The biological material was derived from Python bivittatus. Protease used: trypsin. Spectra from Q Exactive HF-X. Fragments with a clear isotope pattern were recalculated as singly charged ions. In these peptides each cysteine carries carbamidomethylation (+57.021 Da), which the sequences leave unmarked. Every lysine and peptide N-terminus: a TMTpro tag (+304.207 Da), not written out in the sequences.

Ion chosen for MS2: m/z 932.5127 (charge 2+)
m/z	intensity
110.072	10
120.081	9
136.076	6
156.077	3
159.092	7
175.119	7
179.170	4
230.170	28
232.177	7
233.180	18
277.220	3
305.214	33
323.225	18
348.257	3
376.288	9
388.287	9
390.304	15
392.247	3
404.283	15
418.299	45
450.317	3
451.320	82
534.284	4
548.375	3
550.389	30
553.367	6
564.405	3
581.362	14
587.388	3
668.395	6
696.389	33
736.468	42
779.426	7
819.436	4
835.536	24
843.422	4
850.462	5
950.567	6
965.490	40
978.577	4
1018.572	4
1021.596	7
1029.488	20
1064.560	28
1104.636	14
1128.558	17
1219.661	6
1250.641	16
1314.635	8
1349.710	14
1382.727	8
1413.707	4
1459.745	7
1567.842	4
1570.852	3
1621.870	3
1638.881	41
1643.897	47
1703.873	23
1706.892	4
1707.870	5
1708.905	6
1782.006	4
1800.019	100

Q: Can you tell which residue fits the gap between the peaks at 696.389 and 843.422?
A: The difference is 147.033, which corresponds to methionine (M) with oxidation, residue mass 147.035.

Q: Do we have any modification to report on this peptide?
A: Yes; oxidation on M4.

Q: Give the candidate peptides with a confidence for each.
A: {"LYDM[Oxidation]ADVWVK": 0.99}

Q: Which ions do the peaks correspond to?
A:
y1	451.320
y2	550.389
y3	736.468
y4	835.536
y5	950.567
y6	1021.596
b1	418.299
b2	581.362
b3	696.389
b4	843.422
b6	1029.488
b7	1128.558
b8	1314.635
b9	1413.707
y7-64	1104.636
y8-64	1219.661
y9-64	1382.727
b4-64	779.426
b5-64	850.462
b6-64	965.490
b7-64	1064.560
b8-64	1250.641
b9-64	1349.710
a1	390.304
a2	553.367
a3	668.395
Y immonium	136.076
W immonium	159.092
cleaved tag	305.214

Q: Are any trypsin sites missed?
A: There are none.

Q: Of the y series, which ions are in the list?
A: y1, y2, y3, y4, y5 and y6.